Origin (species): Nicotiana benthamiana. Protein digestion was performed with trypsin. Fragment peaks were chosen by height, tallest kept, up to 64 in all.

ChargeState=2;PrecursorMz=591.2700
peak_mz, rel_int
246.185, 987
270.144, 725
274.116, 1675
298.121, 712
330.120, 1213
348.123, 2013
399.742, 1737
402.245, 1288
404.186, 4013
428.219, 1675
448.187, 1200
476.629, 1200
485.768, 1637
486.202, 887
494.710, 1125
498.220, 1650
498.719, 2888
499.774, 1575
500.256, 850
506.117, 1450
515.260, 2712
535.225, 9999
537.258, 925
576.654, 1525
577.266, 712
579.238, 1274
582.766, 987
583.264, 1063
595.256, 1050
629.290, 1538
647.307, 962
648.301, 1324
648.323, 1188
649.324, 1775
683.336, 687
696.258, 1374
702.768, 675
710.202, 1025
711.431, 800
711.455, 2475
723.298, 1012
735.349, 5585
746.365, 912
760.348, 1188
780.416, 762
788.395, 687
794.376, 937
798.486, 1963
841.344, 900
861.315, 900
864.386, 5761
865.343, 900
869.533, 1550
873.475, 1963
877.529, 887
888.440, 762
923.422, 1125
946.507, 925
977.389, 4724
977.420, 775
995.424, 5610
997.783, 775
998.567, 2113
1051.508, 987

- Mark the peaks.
  y4 = 404.186, y5 = 535.225, y6 = 648.323, y7 = 735.349, y8 = 864.386, y9 = 995.424, y9^2+ = 498.220, b6 = 647.307, y9-H2O = 977.420, b6-H2O = 629.290, b7-H2O = 760.348, parent-NH3^2+ = 582.766, int(MES) = 348.123, parent-NH3^2+ M+1 = 583.264

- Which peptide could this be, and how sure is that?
  SVMESLMGDGR - secure
Likely co-fragmented peptide: AIEASPVLIGGR/2 at m/z 591.84, with y4 = 402.245, y7 = 711.455, y8 = 798.486, y10 = 998.567